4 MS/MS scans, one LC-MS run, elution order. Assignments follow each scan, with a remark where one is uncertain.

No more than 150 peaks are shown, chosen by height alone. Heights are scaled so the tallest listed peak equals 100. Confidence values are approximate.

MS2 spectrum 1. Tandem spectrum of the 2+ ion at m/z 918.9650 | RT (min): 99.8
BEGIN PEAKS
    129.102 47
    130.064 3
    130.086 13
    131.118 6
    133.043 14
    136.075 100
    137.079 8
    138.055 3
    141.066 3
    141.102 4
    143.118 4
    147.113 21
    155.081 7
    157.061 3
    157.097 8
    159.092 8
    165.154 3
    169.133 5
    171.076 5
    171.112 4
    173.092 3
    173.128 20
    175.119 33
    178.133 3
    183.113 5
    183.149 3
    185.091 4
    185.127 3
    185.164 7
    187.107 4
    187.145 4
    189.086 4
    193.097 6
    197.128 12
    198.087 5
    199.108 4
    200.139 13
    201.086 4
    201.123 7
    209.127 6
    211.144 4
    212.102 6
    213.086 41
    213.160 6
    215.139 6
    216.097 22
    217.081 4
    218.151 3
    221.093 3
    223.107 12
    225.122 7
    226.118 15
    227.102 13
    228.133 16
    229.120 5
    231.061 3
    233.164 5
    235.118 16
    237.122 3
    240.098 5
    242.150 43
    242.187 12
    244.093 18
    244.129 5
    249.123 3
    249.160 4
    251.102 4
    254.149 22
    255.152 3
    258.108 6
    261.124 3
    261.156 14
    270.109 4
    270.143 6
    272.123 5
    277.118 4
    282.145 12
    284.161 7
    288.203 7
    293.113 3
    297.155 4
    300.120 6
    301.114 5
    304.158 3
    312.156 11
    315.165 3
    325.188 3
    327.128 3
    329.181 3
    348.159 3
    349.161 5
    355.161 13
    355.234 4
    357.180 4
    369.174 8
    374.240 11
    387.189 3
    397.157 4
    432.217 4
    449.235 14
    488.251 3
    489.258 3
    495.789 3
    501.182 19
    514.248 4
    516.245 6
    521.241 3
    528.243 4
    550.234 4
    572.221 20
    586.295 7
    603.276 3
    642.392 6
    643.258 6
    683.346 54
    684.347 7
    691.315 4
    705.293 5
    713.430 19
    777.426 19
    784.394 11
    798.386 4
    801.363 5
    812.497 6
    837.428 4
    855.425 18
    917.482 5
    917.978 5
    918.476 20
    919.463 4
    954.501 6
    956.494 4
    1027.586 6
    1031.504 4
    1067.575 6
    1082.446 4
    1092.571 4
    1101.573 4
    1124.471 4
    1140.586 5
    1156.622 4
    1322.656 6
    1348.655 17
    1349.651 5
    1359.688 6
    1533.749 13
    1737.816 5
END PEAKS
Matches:
1. VGFSSYELVATPHNTSK - almost certain
Modified residues: none
Calculated mass: 1835.9054 Da
Precursor mass error: +5.5 ppm
Matched intensity: 27%
Backbone bonds with an ion: 11 of 16
Neutral mass: 1835.915 Da
Ion assignments: y1 (147.113); y4 (449.235); y5 (586.295); y6 (683.346); y7 (784.394); y8 (855.425); y9 (954.501); y10 (1067.575); y12 (1359.688); y14 (1533.749); b2 (157.097); y1-NH3 (130.086); y8-H2O (837.428); a2 (129.102); int. ATP (270.143); int. PHN (349.161); imm. Y (136.075); imm. Y M+1 (137.079); y6 M+1 (684.347)

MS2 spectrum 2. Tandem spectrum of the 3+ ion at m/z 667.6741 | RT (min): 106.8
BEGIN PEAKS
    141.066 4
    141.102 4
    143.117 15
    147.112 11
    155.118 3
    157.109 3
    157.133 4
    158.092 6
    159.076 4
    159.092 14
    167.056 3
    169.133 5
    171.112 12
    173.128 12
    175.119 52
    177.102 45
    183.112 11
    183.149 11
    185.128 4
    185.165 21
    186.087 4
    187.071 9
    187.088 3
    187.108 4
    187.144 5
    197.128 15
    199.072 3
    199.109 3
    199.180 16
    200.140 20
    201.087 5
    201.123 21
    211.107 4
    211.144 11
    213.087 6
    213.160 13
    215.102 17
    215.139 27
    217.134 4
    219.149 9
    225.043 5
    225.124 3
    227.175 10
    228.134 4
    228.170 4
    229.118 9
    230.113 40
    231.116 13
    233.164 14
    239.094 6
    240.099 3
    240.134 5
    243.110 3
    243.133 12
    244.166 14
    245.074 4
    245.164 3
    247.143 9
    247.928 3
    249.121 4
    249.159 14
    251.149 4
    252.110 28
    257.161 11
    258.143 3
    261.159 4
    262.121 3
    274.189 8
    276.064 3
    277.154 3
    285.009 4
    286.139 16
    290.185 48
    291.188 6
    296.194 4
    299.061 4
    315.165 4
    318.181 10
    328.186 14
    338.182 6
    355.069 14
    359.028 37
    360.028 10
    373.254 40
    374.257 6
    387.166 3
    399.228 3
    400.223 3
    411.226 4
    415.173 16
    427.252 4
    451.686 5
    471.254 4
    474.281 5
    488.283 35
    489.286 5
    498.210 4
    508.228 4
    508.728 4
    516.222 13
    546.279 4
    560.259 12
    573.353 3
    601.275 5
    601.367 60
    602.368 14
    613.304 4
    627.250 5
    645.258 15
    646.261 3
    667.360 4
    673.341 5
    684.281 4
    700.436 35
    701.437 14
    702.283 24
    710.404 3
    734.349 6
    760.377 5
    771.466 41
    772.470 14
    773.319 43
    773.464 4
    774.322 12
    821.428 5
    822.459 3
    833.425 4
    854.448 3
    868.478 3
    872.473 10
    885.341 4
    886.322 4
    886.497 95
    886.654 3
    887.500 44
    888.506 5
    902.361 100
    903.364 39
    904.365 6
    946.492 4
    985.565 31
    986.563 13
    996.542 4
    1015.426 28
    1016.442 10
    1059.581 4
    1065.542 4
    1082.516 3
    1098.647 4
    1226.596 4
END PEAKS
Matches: no confident match
Neutral mass: 2000.000 Da

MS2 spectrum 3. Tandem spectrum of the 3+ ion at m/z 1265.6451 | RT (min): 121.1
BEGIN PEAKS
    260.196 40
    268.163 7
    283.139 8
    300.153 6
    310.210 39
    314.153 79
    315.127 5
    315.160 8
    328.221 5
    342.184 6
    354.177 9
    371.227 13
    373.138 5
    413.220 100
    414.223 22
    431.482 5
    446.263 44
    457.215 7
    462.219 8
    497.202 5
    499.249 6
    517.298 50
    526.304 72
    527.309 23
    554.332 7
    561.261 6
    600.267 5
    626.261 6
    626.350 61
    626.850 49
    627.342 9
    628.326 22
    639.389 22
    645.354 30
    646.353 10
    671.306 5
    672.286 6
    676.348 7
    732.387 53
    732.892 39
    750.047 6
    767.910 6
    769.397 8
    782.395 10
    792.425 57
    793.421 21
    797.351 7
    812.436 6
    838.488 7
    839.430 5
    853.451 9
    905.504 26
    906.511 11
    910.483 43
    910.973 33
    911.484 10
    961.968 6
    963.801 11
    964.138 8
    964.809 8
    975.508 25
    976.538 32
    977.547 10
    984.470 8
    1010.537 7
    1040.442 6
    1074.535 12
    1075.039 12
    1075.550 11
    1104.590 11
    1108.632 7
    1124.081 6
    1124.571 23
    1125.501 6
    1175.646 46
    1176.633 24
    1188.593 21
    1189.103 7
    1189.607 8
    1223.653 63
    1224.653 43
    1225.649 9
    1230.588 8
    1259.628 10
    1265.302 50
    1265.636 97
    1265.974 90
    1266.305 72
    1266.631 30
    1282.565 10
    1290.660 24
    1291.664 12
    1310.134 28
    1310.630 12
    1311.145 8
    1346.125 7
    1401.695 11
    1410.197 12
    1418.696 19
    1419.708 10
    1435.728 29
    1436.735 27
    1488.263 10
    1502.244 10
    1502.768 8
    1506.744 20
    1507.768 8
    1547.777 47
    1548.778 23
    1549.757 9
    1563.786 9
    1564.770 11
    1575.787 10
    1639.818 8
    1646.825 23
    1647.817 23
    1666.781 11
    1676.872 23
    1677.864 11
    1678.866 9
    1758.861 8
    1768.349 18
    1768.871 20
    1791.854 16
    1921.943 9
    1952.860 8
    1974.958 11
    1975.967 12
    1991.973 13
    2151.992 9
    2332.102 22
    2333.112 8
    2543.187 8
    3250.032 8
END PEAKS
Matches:
1. M[Oxidation]LVVLLQ[Ammonia-loss]ANRDPDAGIDEAQVEQDAQALFQAGELK - less likely
2. M[Oxidation]LVVLLQAN[Ammonia-loss]RDPDAGIDEAQVEQDAQALFQAGELK - less likely
Neutral mass: 3793.913 Da
Ion assignments for the leading candidate: y2 (260.196); y4 (446.263); y5 (517.298); y6 (645.354); y7 (792.425); y8 (905.504); y9 (976.538); y10 (1104.590); y11 (1175.646); y12 (1290.660); y14 (1547.777); y15 (1646.825); y18 (1974.958); y24 (2543.187); b16^2 (853.451); b17^2 (910.973); b21^2 (1124.571); b25^2 (1346.125); b26^2 (1410.197); b28^2 (1502.244); b29^2 (1575.787); b30^2 (1639.818); b33^2 (1768.349); y3-H2O (371.227); y6-H2O (627.342); y6-NH3 (628.326); y13-NH3 (1401.695); y33-H2O^2 (1758.861); b3-H2O (342.184); b5-H2O (554.332); b31-NH3^2 (1666.781); parent-H2O^3 (1259.628); parent^3 (1265.636); int. GEL (300.153); int. QDA (315.127); int. EQD (373.138); int. ANRD (457.215); y6 M+1 (646.353); y8 M+1 (906.511); y9 M+1 (977.547); parent^3 M+1 (1265.974); parent^3 M+2 (1266.305); parent^3 M+3 (1266.631); y12 M+1 (1291.664); y14 M+1 (1548.778); y15 M+1 (1647.817); y18 M+1 (1975.967)

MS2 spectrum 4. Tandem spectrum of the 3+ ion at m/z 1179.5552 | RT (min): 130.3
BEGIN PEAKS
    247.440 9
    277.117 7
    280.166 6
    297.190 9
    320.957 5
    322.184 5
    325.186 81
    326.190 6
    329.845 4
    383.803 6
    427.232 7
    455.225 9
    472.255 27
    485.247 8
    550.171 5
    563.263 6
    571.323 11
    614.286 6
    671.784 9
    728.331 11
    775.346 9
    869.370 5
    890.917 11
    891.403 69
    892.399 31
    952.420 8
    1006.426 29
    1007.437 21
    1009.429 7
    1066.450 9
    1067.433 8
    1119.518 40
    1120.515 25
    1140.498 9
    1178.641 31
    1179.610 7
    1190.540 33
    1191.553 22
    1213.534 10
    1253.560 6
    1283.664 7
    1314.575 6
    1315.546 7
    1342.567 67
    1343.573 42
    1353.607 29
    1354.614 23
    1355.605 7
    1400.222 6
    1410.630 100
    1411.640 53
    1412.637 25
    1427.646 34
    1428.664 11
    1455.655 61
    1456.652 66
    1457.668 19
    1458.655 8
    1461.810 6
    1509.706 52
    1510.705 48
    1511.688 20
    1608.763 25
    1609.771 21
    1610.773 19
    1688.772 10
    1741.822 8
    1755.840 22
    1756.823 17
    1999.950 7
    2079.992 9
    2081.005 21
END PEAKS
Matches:
1. SDGFRPDYAGFEIPN[Deamidated]LFVVGYALDYNEYFR isolated at M+1 - highly likely
2. SDGFRPDYAGFEIPNLFVVGYALDYNEYFR isolated at M+2 - less likely
Modified residues: deamidation on N15
Calculated mass: 3534.6408 Da
Matched intensity: 71%
Backbone bonds with an ion: 20 of 29
Neutral mass: 3535.644 Da (M+1 peak)
Ion assignments for the leading candidate: y2 (322.184); y3 (485.247); y4 (614.286); y5 (728.331); y6 (891.403); y7 (1006.426); y8 (1119.518); y9 (1190.540); y10 (1353.607); y11 (1410.630); y12 (1509.706); y13 (1608.763); y14 (1755.840); y17 (2081.005); b5 (563.263); b7 (775.346); b9 (1009.429); b10 (1066.450); b11 (1213.534); b12 (1342.567); b12^2 (671.784); b13 (1455.655); b16^2 (890.917); a12 (1314.575); int. FE (277.117); y6 M+1 (892.399); y7 M+1 (1007.437); y8 M+1 (1120.515); y9 M+1 (1191.553); b12 M+1 (1343.573); y10 M+1 (1354.614); y11 M+1 (1411.640); y11 M+2 (1412.637); b13 M+1 (1456.652); y12 M+1 (1510.705); y13 M+1 (1609.771); y13 M+2 (1610.773)

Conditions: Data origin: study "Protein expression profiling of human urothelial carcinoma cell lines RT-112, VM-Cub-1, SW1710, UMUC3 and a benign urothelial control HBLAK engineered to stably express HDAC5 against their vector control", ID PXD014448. This sample is of Homo sapiens origin. Cells lysed in urea/thiourea/CHAPS buffer, proteins stacked in acrylamide gel, in-gel trypsin digestion; label-free LC-MS on Ultimate 3000 RSLC with 2 h gradient and Q Exactive Plus, data-dependent top10; MaxQuant LFQ. The sample: strain: SW1710; material: cultured cells; genotype: HDAC5 overexpression (lentiviral); health: urothelial carcinoma; medium: DMEM GlutaMAX with 10% fetal calf serum. The peptides come from proteins digested with trypsin. Fragmentation was done with HCD.